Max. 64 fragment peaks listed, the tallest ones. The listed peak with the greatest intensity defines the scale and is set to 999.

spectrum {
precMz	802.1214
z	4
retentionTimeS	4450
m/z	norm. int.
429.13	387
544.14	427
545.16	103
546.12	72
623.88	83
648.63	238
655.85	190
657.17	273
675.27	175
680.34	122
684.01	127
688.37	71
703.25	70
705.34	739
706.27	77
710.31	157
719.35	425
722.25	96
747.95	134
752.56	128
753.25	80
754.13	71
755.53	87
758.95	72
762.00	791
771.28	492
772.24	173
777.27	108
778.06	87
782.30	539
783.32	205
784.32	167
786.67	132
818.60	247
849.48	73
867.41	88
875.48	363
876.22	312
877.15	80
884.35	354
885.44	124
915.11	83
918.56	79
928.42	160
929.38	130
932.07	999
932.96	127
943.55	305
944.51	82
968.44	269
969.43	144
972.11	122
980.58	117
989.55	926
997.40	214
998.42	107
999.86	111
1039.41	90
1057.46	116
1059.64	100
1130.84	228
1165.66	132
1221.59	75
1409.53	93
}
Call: no reliable match
Precursor neutral mass: 3204.456 Da

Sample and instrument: Cleaved with trypsin. Ion dissociation was performed by CID. MS2 resolution: low (0.5 m/z tolerance).